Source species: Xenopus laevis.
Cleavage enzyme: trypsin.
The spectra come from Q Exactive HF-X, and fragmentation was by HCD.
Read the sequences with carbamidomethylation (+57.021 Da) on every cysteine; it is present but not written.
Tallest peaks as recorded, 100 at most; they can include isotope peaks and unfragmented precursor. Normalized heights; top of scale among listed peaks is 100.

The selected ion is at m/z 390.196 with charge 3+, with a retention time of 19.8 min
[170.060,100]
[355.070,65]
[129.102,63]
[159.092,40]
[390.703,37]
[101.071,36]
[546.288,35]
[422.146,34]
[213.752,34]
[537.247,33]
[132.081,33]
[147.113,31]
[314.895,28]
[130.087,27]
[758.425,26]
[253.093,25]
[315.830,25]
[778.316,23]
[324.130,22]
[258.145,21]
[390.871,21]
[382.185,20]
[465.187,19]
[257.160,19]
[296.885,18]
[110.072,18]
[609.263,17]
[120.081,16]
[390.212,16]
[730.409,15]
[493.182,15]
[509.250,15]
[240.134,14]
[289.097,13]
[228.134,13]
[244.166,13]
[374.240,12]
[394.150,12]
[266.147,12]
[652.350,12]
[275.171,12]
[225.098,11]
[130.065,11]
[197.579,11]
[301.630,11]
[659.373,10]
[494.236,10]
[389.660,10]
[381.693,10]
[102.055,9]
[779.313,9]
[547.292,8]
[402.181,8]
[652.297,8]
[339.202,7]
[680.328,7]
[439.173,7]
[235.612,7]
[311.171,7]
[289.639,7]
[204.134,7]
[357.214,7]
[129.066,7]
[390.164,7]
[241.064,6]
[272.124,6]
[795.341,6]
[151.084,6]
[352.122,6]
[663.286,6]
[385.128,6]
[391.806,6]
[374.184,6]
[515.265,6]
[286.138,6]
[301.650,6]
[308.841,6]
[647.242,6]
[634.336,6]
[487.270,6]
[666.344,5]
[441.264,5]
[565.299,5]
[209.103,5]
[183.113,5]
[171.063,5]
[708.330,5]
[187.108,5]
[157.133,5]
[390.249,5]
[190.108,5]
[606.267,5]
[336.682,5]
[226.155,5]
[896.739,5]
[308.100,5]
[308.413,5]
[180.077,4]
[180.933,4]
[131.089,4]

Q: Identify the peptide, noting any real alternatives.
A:
  WDHALGDVQK (0.99)

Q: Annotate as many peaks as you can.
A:
y1-H2O 129.102
immonium W 159.092
immonium Q 101.071
y5 546.288
y1 147.113
y1-NH3 130.087
y2-NH3 258.145
y2-H2O 257.160
immonium H 110.072
y7 730.409
y3 374.240
y2 275.171
y6 659.373
y5 isotope 547.292
b3 439.173
y3-NH3 357.214
b7 795.341
y1-NH3 isotope 131.089

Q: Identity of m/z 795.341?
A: The peak at m/z 795.341 is assigned to b7, which represents the first 7 residues (WDHALGD), charge 1+.

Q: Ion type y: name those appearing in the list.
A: y1, y2, y3, y5, y6 and y7.

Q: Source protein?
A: Collagen alpha-1(XII) chain (col12a1.S, A0A8J1KTG3), residues 1779 to 1788; number of other genes with the same peptide: 1.